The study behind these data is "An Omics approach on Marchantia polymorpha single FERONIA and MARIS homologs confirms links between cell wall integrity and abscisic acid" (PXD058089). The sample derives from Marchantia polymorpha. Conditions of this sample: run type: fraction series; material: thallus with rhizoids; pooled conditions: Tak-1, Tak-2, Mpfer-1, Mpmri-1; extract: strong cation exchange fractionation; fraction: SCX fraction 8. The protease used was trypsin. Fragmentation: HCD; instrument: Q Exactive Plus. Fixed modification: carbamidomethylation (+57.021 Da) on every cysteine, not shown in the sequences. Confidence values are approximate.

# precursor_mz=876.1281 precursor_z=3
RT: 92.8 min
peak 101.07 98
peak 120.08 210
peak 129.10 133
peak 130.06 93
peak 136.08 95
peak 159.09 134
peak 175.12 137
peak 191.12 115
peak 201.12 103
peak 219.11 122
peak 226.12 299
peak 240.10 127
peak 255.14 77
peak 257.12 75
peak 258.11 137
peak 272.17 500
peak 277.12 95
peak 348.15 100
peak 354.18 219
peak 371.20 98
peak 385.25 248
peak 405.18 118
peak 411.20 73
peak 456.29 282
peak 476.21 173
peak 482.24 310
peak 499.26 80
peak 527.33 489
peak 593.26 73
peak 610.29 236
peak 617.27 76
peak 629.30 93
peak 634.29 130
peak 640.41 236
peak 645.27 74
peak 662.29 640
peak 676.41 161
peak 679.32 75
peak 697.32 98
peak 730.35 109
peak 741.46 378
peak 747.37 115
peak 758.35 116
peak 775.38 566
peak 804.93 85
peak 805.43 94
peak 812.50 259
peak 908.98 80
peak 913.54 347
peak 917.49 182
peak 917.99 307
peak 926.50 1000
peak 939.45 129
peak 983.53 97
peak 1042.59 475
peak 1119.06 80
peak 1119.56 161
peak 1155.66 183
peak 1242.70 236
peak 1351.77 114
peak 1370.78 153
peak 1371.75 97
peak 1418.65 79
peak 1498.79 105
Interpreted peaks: y1 (175.12); y2 (272.17); y3 (385.25); y4 (456.29); y5 (527.33); y6 (640.41); y7 (741.46); y8 (812.50); y9 (913.54); y10 (1042.59); y11 (1155.66); y12 (1242.70); y17++ (926.50); b2 (219.11); b3 (348.15); b4 (476.21); b5 (662.29); b6 (775.38); y2-NH3 (255.14); y15-H2O++ (804.93); y15-NH3++ (805.43); y17-H2O++ (917.49); y17-NH3++ (917.99); b5-NH3 (645.27); b6-NH3 (758.35); a2 (191.12); a5 (634.29); int SL (201.12); int PQ (226.12); int EQ-H2O (240.10); int QQ (257.12); int EQ (258.11); int FE (277.12); int PQQ (354.18); int FEQ (405.18); int PQQQ (482.24); int PQQQQ (610.29); int PQQQQS (697.32); imm. Q (101.07); imm. F (120.08); imm. W (159.09)
Possible peptides:
1) AFEQWIPQQQQSLETATLAALPR | very strong
Modifications: none; Molecular formula: C118H184N32O36; Bond coverage: 17 of 22; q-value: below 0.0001; Taxon: Marchantia polymorpha; Precursor neutral mass: 2625.362 Da; Order not shown by the fragments: A1-F2, P7-Q11